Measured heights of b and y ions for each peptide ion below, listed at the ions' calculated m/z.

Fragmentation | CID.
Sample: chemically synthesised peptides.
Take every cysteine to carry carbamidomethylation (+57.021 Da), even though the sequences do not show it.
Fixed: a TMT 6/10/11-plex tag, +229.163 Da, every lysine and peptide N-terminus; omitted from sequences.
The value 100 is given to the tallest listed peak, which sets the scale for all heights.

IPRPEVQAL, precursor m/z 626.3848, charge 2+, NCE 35
203.139 <1> = y2; 343.254 <48> = b1
347.234 <1> = b4 2+; 411.755 <15> = b5 2+
430.266 <1> = y4; 440.307 <2> = b2
455.261 <35> = y8 2+; 461.290 <4> = b6 2+
525.319 <50> = b7 2+; 560.837 <26> = b8 2+
596.408 <5> = b3; 656.361 <3> = y6
812.462 <2> = y7; 822.503 <3> = b5
909.515 <100> = y8; 921.572 <3> = b6
1049.630 <5> = b7; 1120.668 <1> = b8

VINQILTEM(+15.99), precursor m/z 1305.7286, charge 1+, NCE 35
442.323 <6> = b2; 556.366 <9> = b3
684.424 <39> = b4; 797.508 <70> = b5
864.413 <1> = y7; 910.592 <81> = b6
977.497 <2> = y8; 1011.640 <53> = b7
1140.683 <100> = b8

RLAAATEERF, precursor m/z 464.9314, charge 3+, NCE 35
285.700 <12> = b3 2+; 321.218 <6> = b4 2+
322.187 <29> = y2; 356.737 <12> = b5 2+
407.261 <24> = b6 2+; 412.201 <12> = y7 2+
447.719 <12> = y8 2+; 451.230 <100> = y3
471.782 <82> = b7 2+; 536.303 <88> = b8 2+
580.273 <12> = y4; 681.320 <18> = y5
752.357 <6> = y6

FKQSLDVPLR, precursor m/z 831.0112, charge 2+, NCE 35
377.239 <2> = b1; 385.256 <5> = y3
484.324 <76> = y4; 589.353 <6> = b6 2+
599.351 <1> = y5; 638.887 <5> = b7 2+
642.896 <1> = y9 2+; 687.413 <1> = b8 2+
734.497 <3> = b2; 743.955 <3> = b9 2+
799.467 <4> = y7; 862.555 <2> = b3
927.526 <1> = y8; 949.587 <1> = b4
1062.671 <2> = b5; 1177.698 <100> = b6
1276.767 <10> = b7; 1284.784 <1> = y9
1486.903 <3> = b9

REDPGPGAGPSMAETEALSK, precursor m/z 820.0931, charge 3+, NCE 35
315.674 <3> = b3 2+; 376.276 <5> = y1
386.271 <3> = b1; 463.308 <14> = y2
469.748 <1> = b7 2+; 505.267 <1> = b8 2+
515.314 <2> = b2; 533.778 <3> = b9 2+
576.392 <10> = y3; 625.820 <3> = b11 2+
630.341 <74> = b3; 647.429 <13> = y4
648.339 <4> = y10 2+; 691.340 <5> = b12 2+
696.866 <1> = y11 2+; 727.394 <7> = b4
776.472 <9> = y5; 784.415 <3> = b5
789.406 <2> = y14 2+; 791.380 <13> = b14 2+
837.932 <13> = y15 2+; 841.904 <2> = b15 2+
866.443 <3> = y16 2+; 877.519 <10> = y6
906.425 <18> = b16 2+; 914.969 <100> = y17 2+
938.489 <1> = b7; 941.944 <19> = b17 2+
972.483 <1> = y18 2+; 998.486 <13> = b18 2+
1006.562 <5> = y7; 1009.526 <3> = b8
1042.002 <3> = b19 2+; 1066.548 <2> = b9
1077.599 <5> = y8; 1208.639 <2> = y9
1392.724 <3> = y11; 1449.746 <3> = y12

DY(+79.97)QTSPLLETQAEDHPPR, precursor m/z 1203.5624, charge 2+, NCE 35
345.197 <5> = b1; 369.224 <13> = y3
506.283 <100> = y4; 588.227 <5> = b2
590.273 <1> = y10 2+; 621.310 <6> = y5
703.357 <1> = y12 2+; 716.285 <15> = b3
750.353 <5> = y6; 817.333 <6> = b4
821.390 <7> = y7; 845.923 <3> = y15 2+
904.365 <8> = b5; 909.953 <5> = y16 2+
949.449 <10> = y8; 1001.418 <6> = b6
1019.454 <2> = b15 2+; 1031.468 <18> = y17 2+
1050.496 <29> = y9; 1067.980 <10> = b16 2+
1114.502 <23> = b7; 1116.507 <17> = b17 2+
1179.539 <13> = y10; 1227.586 <14> = b8
1292.623 <14> = y11; 1356.629 <23> = b9
1405.707 <2> = y12; 1457.676 <2> = b10
1502.760 <27> = y13; 1585.735 <3> = b11
1589.792 <10> = y14; 1656.772 <6> = b12
1690.839 <6> = y15; 1785.815 <8> = b13
1818.898 <1> = y16; 1900.841 <55> = b14

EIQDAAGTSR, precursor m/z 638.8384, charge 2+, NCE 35
262.151 <1> = y2; 359.213 <16> = b1
363.199 <1> = y3; 403.194 <3> = y8 2+
420.220 <3> = y4; 472.297 <9> = b2
491.257 <4> = y5; 562.294 <100> = y6
600.355 <9> = b3; 677.321 <6> = y7
715.382 <93> = b4; 786.419 <9> = b5
805.380 <9> = y8; 857.457 <12> = b6
914.478 <5> = b7; 918.464 <14> = y9
1015.526 <4> = b8; 1102.558 <4> = b9

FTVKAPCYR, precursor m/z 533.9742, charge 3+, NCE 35
175.119 <11> = y1; 298.136 <1> = y4 2+
338.182 <8> = y2; 377.239 <18> = b1
467.810 <67> = b4 2+; 478.286 <10> = b2
498.213 <9> = y3; 503.328 <100> = b5 2+
512.284 <18> = y6 2+; 551.855 <6> = b6 2+
561.818 <12> = y7 2+; 577.355 <8> = b3
595.266 <25> = y4; 612.342 <39> = y8 2+
631.870 <64> = b7 2+; 666.303 <14> = y5
713.402 <83> = b8 2+; 934.613 <1> = b4
1005.650 <3> = b5; 1023.561 <2> = y6

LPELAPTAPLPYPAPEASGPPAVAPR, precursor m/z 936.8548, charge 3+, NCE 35
272.172 <1> = y2; 343.209 <7> = y3
354.214 <2> = y7 2+; 440.307 <1> = b2
442.277 <2> = y4; 513.314 <3> = y5
569.350 <3> = b3; 574.807 <13> = y12 2+
610.367 <4> = y6; 658.852 <48> = y14 2+
682.434 <3> = b4; 707.420 <11> = y7
740.383 <4> = y15 2+; 753.471 <17> = b5
764.441 <17> = y8; 788.910 <100> = y16 2+
845.452 <2> = y17 2+; 850.524 <2> = b6
851.473 <5> = y9; 893.978 <25> = y18 2+
922.510 <6> = y10; 951.571 <4> = b7
1022.608 <24> = b8; 1028.547 <4> = y21 2+
1051.553 <5> = y11; 1064.065 <2> = y22 2+
1119.661 <3> = b9; 1120.607 <3> = y23 2+
1148.606 <13> = y12; 1219.643 <1> = y13
1232.745 <42> = b10; 1233.655 <59> = y25 2+
1316.696 <13> = y14; 1329.798 <3> = b11
1492.861 <23> = b12; 1576.812 <6> = y16
1660.951 <5> = b14; 1786.949 <2> = y18

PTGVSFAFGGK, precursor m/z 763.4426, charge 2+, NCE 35
376.276 <16> = y1; 428.271 <14> = b2
433.297 <15> = y2; 485.292 <31> = b3
490.319 <40> = y3; 521.300 <1> = y8 2+
549.811 <1> = y9 2+; 584.361 <48> = b4
600.335 <5> = y10 2+; 637.387 <53> = y4
671.393 <32> = b5; 708.424 <56> = y5
818.461 <28> = b6; 855.493 <35> = y6
889.498 <51> = b7; 942.525 <100> = y7
1036.567 <34> = b8; 1041.593 <15> = y8
1093.588 <10> = b9; 1098.615 <40> = y9
1150.609 <15> = b10; 1199.662 <13> = y10

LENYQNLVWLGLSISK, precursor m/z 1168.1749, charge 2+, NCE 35
343.254 <2> = b1; 376.276 <7> = y1
463.308 <21> = y2; 472.297 <11> = b2
576.392 <9> = y3; 586.340 <11> = b3
663.424 <27> = y4; 749.403 <15> = b4
776.508 <14> = y5; 833.529 <71> = y6
875.509 <1> = y13 2+; 877.462 <24> = b5
932.530 <1> = y14 2+; 946.613 <50> = y7
991.505 <38> = b6; 1104.589 <71> = b7
1132.693 <100> = y8; 1203.657 <86> = b8
1231.761 <32> = y9; 1344.845 <14> = y10
1389.736 <37> = b9; 1458.888 <15> = y11
1502.820 <34> = b10; 1559.842 <10> = b11
1586.947 <9> = y12; 1672.926 <10> = b12
1750.010 <5> = y13; 1759.958 <4> = b13
1864.053 <6> = y14; 1960.074 <3> = b15
1993.096 <4> = y15

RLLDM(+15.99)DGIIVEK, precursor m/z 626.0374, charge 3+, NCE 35
364.237 <16> = b4 2+; 376.276 <6> = y1
495.268 <21> = b6 2+; 505.318 <13> = y2
523.779 <5> = b7 2+; 580.321 <15> = b8 2+
604.387 <100> = y3; 636.863 <9> = b9 2+
686.397 <7> = b10 2+; 717.471 <9> = y4
727.466 <2> = b4; 750.918 <3> = b11 2+
887.576 <15> = y6; 1149.639 <2> = y8
1159.634 <1> = b8